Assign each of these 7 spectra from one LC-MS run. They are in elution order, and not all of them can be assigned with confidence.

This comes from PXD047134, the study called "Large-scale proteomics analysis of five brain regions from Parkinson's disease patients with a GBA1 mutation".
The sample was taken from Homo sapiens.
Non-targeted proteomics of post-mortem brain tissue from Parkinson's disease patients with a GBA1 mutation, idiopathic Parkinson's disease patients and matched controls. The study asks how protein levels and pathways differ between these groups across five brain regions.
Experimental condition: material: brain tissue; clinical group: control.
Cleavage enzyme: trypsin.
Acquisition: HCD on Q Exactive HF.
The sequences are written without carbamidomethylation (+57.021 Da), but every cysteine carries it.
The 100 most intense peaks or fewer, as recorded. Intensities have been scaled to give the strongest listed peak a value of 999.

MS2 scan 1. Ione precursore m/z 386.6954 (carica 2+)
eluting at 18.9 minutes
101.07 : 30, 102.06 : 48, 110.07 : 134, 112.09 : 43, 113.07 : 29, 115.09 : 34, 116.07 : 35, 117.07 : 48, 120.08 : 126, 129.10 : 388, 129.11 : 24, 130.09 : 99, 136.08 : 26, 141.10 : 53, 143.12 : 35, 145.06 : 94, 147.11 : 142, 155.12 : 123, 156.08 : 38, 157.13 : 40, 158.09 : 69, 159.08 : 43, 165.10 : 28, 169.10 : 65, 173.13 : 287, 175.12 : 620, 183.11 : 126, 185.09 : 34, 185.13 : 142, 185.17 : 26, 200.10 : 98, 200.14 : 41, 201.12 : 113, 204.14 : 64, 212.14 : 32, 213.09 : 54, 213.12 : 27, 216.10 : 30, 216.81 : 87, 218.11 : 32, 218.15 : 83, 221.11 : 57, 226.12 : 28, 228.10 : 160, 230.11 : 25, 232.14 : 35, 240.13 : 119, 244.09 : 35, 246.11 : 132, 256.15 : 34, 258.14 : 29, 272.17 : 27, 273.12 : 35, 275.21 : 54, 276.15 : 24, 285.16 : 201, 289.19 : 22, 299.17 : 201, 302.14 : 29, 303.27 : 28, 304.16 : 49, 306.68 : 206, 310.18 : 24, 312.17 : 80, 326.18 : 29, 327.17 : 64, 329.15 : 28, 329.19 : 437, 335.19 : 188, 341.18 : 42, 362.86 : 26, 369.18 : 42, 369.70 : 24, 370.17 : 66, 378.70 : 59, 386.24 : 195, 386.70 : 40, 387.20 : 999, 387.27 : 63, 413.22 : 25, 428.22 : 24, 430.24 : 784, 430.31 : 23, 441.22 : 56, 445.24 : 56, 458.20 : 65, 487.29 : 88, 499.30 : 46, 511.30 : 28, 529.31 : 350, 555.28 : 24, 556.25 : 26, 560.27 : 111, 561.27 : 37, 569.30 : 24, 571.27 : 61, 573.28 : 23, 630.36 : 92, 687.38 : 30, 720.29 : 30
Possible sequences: not identified

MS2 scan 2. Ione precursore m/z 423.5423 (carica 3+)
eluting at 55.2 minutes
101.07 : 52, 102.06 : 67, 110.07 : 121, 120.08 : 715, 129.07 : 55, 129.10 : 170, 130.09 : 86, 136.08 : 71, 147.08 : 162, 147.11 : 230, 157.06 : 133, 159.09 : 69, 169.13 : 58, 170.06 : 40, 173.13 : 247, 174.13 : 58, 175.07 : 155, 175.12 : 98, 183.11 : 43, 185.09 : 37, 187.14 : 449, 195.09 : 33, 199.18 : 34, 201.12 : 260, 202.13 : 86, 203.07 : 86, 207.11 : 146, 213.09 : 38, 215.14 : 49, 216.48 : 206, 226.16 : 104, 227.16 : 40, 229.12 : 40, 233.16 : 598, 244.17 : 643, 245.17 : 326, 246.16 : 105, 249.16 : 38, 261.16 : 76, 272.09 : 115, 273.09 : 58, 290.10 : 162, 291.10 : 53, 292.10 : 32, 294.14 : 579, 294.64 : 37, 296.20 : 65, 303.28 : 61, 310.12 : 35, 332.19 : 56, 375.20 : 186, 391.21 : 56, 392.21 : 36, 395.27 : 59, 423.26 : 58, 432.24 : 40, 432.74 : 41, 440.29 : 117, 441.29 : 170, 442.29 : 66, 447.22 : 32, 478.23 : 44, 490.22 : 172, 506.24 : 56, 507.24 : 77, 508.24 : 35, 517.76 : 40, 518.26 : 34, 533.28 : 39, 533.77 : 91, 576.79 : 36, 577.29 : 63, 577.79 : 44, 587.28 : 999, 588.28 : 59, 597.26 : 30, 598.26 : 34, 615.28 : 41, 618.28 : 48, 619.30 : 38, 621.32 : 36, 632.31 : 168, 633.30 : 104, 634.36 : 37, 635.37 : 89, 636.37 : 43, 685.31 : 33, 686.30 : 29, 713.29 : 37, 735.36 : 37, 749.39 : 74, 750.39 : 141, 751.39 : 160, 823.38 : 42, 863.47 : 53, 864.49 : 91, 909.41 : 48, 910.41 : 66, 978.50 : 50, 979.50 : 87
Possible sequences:
1) DSSVTREEFAK | 98%
Fragment assignments: 102.06 -> immonium E | 120.08 -> immonium F | 129.10 -> y1-H2O | 130.09 -> y1-NH3 | 147.11 -> y1 | 175.07 -> a2 | 183.11 -> y3^2 | 201.12 -> y2-NH3 | 202.13 -> y2-NH3 isotope | 203.07 -> b2 | 272.09 -> b3-H2O | 290.10 -> b3 | 291.10 -> b3 isotope | 490.22 -> b5 | 533.77 -> y9^2 | 577.29 -> y10^2 | 577.79 -> y10^2 isotope | 979.50 -> y8

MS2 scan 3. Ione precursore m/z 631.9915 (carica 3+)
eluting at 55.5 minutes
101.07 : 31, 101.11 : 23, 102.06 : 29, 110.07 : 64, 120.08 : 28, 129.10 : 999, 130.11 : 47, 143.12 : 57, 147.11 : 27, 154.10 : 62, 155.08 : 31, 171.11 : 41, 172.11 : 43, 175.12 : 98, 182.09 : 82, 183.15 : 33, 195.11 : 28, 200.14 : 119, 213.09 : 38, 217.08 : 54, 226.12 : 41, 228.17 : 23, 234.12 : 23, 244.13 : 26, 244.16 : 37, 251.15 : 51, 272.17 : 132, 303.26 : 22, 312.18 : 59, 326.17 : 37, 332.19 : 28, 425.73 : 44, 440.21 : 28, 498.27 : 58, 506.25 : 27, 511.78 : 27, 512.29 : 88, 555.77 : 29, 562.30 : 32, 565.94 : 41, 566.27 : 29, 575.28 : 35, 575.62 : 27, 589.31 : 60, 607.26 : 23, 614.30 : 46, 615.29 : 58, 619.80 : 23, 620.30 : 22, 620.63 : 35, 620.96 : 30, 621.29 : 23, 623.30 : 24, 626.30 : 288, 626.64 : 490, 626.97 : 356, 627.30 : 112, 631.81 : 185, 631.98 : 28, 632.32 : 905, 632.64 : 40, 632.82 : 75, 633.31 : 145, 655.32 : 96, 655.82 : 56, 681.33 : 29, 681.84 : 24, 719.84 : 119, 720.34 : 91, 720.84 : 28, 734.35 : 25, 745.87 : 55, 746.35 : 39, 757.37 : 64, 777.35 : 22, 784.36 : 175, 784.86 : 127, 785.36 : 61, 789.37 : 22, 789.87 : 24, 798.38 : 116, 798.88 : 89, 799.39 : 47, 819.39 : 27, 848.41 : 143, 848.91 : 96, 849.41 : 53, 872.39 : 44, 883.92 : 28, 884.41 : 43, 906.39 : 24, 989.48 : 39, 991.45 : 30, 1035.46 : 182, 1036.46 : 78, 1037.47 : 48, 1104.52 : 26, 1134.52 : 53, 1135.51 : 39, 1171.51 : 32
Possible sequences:
1) VAKPDLVHQEAVDKEES | 80%
Fragment assignments: 101.07 -> immonium Q | 101.11 -> immonium K | 102.06 -> immonium E | 110.07 -> immonium H | 143.12 -> a2 | 171.11 -> b2 | 217.08 -> y2-H2O | 575.28 -> y15^3 | 575.62 -> y15^3 isotope | 607.26 -> y5 | 626.30 -> precursor-NH3^3 | 626.64 -> precursor-NH3^3 isotope | 626.97 -> precursor-NH3^3 2nd isotope | 627.30 -> precursor-NH3^3 3rd isotope | 777.35 -> y7 | 789.37 -> y14-H2O^2 | 789.87 -> y14-H2O^2 isotope | 798.38 -> y14^2 | 798.88 -> y14^2 isotope | 799.39 -> y14^2 2nd isotope | 906.39 -> y8 | 1171.51 -> y10

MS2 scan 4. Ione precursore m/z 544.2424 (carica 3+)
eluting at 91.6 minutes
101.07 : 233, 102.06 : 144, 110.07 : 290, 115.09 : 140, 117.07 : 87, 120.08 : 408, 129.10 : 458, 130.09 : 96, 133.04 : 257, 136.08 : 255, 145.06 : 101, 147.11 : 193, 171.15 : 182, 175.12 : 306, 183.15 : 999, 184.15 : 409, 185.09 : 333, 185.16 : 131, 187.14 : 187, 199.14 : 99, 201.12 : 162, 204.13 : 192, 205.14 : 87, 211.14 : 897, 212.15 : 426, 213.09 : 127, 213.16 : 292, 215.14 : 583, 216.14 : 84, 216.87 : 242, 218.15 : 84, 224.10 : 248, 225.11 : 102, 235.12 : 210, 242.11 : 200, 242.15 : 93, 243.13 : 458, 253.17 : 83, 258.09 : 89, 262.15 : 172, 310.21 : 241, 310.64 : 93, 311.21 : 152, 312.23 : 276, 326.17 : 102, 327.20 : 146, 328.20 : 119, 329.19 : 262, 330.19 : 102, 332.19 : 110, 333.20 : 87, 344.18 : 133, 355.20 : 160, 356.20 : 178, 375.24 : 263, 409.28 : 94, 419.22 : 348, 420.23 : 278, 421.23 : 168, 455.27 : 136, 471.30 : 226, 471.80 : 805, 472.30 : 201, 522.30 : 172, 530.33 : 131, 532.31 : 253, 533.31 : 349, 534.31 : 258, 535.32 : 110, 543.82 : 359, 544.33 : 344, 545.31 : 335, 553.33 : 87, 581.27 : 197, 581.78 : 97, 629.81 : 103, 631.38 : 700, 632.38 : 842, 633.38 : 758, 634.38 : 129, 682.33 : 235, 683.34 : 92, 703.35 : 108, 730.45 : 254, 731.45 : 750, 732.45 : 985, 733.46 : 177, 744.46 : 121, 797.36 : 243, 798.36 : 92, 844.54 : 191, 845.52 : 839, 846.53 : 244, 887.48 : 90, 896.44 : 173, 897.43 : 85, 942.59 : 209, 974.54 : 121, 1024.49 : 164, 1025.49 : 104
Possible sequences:
1) DPCPHQVDCFLSR | 99%
Fragment assignments: 101.07 -> immonium Q | 110.07 -> immonium H | 120.08 -> immonium F | 133.04 -> immonium C(cam) | 175.12 -> y1 | 185.09 -> a2 | 213.09 -> b2 | 262.15 -> y2 | 375.24 -> y3 | 522.30 -> y4 | 581.27 -> y9^2 | 581.78 -> y9^2 isotope | 629.81 -> y10^2 | 682.33 -> y5 | 683.34 -> y5 isotope | 797.36 -> y6 | 896.44 -> y7 | 897.43 -> y7 isotope | 1024.49 -> y8 | 1025.49 -> y8 isotope

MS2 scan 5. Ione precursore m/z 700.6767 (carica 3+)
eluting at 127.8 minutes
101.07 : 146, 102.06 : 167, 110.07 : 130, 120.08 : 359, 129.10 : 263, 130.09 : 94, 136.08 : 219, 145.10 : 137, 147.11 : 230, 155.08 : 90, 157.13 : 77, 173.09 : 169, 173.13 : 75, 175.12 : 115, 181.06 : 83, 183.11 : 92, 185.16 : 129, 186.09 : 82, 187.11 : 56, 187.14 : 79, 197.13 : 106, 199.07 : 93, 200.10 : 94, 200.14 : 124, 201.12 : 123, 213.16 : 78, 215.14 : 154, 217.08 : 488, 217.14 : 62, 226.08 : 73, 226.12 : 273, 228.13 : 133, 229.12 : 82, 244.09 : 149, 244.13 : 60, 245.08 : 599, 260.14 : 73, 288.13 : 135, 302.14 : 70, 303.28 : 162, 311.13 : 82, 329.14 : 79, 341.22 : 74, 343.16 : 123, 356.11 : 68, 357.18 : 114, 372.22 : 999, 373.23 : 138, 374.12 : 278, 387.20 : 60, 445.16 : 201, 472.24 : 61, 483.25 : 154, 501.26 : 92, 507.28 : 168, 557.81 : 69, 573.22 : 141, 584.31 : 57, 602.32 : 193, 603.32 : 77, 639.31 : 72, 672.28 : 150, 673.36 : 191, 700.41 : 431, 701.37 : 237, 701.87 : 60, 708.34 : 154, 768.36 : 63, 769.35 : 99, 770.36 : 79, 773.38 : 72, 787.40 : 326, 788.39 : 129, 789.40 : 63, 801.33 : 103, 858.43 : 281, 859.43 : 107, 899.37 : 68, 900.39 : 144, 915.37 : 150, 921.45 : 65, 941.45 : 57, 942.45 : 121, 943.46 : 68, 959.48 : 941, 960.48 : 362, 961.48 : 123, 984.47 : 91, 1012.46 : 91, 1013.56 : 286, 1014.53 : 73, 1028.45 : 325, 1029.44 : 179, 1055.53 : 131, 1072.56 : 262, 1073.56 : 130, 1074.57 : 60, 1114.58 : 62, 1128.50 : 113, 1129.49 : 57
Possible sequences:
1) DEEAQVENLITANATEPQK | 99%
Fragment assignments: 101.07 -> immonium Q | 102.06 -> immonium E | 129.10 -> y1-H2O | 130.09 -> y1-NH3 | 145.10 -> internal TA-CO | 147.11 -> y1 | 155.08 -> internal TA-H2O | 173.09 -> internal TA | 186.09 -> internal AN | 187.14 -> internal IT-CO | 197.13 -> internal IT-H2O | 200.10 -> internal AQ | 200.14 -> internal QV-CO | 201.12 -> internal VE-CO | 215.14 -> internal IT | 217.08 -> a2 | 226.08 -> internal EN-H2O | 226.12 -> internal PQ | 228.13 -> internal QV | 229.12 -> internal VE | 244.09 -> internal EN | 245.08 -> b2 | 302.14 -> internal ATE | 311.13 -> internal EAQ-H2O | 329.14 -> internal EAQ | 341.22 -> internal NLI | 343.16 -> internal VEN | 356.11 -> b3-H2O | 357.18 -> internal QVE | 372.22 -> y3 | 373.23 -> y3 isotope | 374.12 -> b3 | 445.16 -> b4 | 483.25 -> y4-H2O | 501.26 -> y4 | 573.22 -> b5 | 584.31 -> y5-H2O | 602.32 -> y5 | 672.28 -> b6 | 673.36 -> y6 | 787.40 -> y7 | 788.39 -> y7 isotope | 789.40 -> y7 2nd isotope | 801.33 -> b7 | 858.43 -> y8 | 859.43 -> y8 isotope | 915.37 -> b8 | 942.45 -> y9-NH3 | 943.46 -> y9-NH3 isotope | 959.48 -> y9 | 960.48 -> y9 isotope | 961.48 -> y9 2nd isotope | 1028.45 -> b9 | 1029.44 -> b9 isotope | 1055.53 -> y10-NH3 | 1072.56 -> y10 | 1073.56 -> y10 isotope | 1074.57 -> y10 2nd isotope

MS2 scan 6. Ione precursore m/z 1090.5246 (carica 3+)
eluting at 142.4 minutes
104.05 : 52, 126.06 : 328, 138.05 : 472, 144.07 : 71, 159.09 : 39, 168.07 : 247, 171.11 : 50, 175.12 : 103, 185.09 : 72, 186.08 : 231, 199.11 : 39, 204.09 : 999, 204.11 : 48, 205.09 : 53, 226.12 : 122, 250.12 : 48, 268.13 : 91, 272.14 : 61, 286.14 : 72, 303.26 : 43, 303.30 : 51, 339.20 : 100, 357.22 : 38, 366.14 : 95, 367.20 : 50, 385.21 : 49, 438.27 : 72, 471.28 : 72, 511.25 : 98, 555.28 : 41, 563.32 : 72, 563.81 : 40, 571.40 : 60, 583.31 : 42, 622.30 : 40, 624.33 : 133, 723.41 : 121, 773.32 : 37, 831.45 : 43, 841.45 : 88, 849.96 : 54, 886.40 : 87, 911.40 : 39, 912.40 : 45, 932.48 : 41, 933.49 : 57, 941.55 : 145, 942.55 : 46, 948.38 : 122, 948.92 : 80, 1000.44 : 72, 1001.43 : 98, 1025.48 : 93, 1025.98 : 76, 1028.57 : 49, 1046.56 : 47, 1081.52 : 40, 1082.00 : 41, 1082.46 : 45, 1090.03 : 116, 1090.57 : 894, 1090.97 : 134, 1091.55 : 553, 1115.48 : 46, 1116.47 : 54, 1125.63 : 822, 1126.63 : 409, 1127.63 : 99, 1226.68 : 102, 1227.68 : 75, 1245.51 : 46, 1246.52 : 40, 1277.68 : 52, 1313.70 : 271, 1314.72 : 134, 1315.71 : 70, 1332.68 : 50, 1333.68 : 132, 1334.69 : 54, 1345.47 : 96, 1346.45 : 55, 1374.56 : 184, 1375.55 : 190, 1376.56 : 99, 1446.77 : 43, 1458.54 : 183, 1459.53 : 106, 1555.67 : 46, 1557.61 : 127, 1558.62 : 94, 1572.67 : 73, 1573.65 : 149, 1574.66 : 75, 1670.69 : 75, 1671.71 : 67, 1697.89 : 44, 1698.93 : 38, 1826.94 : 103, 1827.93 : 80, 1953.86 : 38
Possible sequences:
1) RDPSSNDIN[Deamidated]GGMEPTPSTVSTPSPSADLLGLR | 90%
2) RDPSSN[Deamidated]DINGGMEPTPSTVSTPSPSADLLGLR | 10%
These differ only in where the modification sits.
Fragment assignments (top candidate): 104.05 -> immonium M | 175.12 -> y1 | 272.14 -> b2 | 286.14 -> internal IN[Deamidated]G | 385.21 -> internal PSTV | 471.28 -> y9^2 | 563.32 -> y11^2 | 563.81 -> y11^2 isotope | 571.40 -> y5 | 583.31 -> internal PTPSTV | 941.55 -> y9 | 942.55 -> y9 isotope | 1000.44 -> b9 | 1028.57 -> y10 | 1125.63 -> y11 | 1126.63 -> y11 isotope | 1127.63 -> y11 2nd isotope | 1226.68 -> y12 | 1227.68 -> y12 isotope | 1245.51 -> b12 | 1246.52 -> b12 isotope | 1313.70 -> y13 | 1314.72 -> y13 isotope | 1315.71 -> y13 2nd isotope | 1374.56 -> b13 | 1375.55 -> b13 isotope | 1376.56 -> b13 2nd isotope | 1572.67 -> b15 | 1697.89 -> y17

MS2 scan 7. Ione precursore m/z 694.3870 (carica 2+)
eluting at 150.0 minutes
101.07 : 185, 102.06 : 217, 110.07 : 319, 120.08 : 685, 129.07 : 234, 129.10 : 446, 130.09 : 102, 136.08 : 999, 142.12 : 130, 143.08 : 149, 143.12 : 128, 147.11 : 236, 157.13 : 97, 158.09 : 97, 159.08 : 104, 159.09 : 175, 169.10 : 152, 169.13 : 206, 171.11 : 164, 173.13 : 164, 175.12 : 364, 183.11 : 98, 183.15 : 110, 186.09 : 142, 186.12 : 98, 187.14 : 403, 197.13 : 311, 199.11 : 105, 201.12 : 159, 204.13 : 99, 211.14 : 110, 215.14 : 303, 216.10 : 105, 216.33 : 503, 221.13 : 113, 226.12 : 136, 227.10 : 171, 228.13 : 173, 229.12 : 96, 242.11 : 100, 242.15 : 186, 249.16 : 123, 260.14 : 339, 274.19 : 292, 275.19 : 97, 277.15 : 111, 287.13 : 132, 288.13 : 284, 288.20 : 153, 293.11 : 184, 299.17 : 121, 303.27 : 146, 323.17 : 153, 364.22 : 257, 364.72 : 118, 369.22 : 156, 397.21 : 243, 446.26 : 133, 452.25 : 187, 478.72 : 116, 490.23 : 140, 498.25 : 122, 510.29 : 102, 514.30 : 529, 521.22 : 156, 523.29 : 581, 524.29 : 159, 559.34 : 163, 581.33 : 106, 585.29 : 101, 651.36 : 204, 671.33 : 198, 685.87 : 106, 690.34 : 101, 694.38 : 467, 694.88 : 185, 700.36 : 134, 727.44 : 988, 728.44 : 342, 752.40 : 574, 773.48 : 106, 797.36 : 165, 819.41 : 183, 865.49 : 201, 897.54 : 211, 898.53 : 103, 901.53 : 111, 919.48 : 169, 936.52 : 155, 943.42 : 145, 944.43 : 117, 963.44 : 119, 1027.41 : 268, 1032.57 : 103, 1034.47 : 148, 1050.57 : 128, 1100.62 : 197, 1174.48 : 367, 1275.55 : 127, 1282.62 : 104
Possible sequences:
1) QLLN[Ammonia-loss]AITHPEIR | 30%
2) Q[Ammonia-loss]LLNAITHPEIR | 15%
These differ only in where the modification sits.
Fragment assignments (top candidate): 101.07 -> a1 | 102.06 -> immonium E | 110.07 -> immonium H | 158.09 -> y1-NH3 | 175.12 -> y1 | 242.15 -> b2 | 288.20 -> y2 | 452.25 -> b4 | 514.30 -> y4 | 523.29 -> b5 | 524.29 -> b5 isotope | 651.36 -> y5 | 685.87 -> precursor-NH3^2 | 752.40 -> y6 | 865.49 -> y7 | 936.52 -> y8